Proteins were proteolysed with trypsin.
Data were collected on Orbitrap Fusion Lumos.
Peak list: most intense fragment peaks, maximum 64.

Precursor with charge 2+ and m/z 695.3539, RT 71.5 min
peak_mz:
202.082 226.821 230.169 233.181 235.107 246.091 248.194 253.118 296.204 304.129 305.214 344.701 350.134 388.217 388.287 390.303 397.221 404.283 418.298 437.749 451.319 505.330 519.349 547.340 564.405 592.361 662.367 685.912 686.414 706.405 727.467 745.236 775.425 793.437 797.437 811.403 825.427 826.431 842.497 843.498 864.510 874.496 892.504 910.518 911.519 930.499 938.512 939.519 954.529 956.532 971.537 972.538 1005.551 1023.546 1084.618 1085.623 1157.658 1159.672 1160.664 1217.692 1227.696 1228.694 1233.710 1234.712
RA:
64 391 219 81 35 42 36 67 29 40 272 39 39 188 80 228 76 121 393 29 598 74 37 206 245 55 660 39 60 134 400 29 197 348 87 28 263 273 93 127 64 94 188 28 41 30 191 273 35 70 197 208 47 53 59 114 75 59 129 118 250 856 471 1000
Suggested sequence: [TMTpro]-VTSNSVMNSF
ID confidence: 0.90
Chemical formula: C53[13C]7H97N13[15N]2O20S
Matched intensity: 16%
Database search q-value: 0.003
Specificity: one end was not made by the enzyme
Assignments: 235.107 y2-H2O; 253.118 y2; 305.214 whole tag; 350.134 y3-NH3; 404.283 b1; 505.330 b2; 592.361 b3; 706.405 b4; 775.425 b5-H2O; 793.437 b5; 864.510 a6; 874.496 b6-H2O; 892.504 b6; 1023.546 b7